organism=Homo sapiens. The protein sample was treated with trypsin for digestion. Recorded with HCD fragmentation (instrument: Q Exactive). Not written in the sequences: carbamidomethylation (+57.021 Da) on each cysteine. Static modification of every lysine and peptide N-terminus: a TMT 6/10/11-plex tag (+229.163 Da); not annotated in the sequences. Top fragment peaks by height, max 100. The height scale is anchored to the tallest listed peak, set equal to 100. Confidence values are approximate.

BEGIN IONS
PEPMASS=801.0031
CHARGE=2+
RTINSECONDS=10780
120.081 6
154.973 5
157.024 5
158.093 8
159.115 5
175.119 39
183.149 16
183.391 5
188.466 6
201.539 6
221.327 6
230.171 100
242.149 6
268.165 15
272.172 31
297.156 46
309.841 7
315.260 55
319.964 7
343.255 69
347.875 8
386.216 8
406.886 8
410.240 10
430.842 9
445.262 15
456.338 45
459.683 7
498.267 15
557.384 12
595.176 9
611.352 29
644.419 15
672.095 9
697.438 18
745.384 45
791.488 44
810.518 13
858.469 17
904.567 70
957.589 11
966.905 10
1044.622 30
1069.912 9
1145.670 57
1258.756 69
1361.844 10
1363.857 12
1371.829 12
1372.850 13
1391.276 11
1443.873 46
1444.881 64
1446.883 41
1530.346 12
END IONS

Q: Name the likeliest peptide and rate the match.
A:
  LLTSFLPAQLLR 0.99

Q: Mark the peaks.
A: 120.081 = Imm-F, 158.093 = y1-NH3, 175.119 = y1, 230.171 = intact tag, 242.149 = internal-QL, 297.156 = internal-PAQ, 315.260 = a1, 343.255 = b1, 410.240 = internal-LPAQ, 456.338 = b2, 557.384 = b3, 644.419 = b4, 697.438 = y6, 791.488 = b5, 810.518 = y7, 904.567 = b6, 957.589 = y8, 1044.622 = y9, 1145.670 = y10, 1258.756 = y11

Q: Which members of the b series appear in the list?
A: b1, b2, b3, b4, b5 and b6.